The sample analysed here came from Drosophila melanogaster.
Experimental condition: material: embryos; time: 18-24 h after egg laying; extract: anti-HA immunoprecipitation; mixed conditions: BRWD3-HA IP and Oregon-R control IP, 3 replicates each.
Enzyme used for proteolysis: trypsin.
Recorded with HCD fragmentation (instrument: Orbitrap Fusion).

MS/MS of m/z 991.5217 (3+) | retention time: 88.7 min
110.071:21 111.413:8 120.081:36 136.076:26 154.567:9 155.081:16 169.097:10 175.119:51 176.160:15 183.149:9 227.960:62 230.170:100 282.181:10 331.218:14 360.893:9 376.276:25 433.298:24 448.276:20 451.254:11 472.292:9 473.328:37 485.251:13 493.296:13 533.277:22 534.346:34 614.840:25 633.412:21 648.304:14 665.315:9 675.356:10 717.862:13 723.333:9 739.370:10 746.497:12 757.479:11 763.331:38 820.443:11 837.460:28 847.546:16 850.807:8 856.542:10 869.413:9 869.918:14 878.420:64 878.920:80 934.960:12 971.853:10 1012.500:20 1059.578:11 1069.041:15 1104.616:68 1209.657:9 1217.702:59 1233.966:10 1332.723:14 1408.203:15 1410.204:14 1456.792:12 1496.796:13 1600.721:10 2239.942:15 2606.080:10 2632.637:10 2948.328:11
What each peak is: 120.081 -> imm. F, 136.076 -> imm. Y, 175.119 -> y1, 230.170 -> cleaved tag, 282.181 -> internal-LPA, 331.218 -> b1, 485.251 -> y3, 533.277 -> b3, 648.304 -> b4, 739.370 -> b9++, 763.331 -> b5, 820.443 -> y7-NH3, 837.460 -> y7, 869.413 -> b11-H2O++, 869.918 -> b11-H2O++ M+1, 878.420 -> b11++, 878.920 -> b11++ M+1, 934.960 -> b12++, 1104.616 -> y10, 1217.702 -> y11, 1332.723 -> y12
First choice: [TMT6plex]-TSDDDIDK[TMT6plex]EYDLPGLPALAFYR 90%
Modified residues: a TMT 6/10/11-plex tag on the N-terminus and a TMT 6/10/11-plex tag on K8; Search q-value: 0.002; Species: Drosophila melanogaster; Observed mass: 2971.543 Da